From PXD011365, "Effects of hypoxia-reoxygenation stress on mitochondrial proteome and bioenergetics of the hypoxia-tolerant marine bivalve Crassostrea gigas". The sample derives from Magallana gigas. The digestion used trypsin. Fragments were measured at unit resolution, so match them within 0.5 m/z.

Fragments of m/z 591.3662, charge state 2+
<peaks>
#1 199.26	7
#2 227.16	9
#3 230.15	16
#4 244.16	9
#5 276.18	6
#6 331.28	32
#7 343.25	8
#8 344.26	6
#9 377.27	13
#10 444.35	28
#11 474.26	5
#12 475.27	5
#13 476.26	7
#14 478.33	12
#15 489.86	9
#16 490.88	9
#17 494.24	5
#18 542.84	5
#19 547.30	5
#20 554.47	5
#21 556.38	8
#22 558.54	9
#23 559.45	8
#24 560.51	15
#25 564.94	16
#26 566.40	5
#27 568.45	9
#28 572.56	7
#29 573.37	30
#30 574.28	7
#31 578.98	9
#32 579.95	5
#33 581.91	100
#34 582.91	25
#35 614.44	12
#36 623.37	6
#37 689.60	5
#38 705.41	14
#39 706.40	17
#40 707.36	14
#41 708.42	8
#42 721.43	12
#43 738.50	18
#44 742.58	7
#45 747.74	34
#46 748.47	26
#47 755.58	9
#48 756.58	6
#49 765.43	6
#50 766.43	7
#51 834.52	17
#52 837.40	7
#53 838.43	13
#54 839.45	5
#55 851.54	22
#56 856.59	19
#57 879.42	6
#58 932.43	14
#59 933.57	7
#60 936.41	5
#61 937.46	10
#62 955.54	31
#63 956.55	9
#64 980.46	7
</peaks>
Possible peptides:
1) ILVNQGILPSK (prob. 99%)
Precursor error: -0.1 ppm
Explained intensity: 41%
Assignments:
a(2)+ 199.26
b(2)+ 227.16
y(3)+ 331.28
y(4)+ 444.35
y(9)++ 478.33
b(5)+ 568.45
parent-H2O++ 581.91
y(6)+ 614.44
b(7)-NH3+ 721.43
b(7)+ 738.50
y(7)+ 742.58
b(8)-NH3+ 834.52
b(8)+ 851.54
y(8)+ 856.59
y(9)+ 955.54
y(9)+ M+1 956.55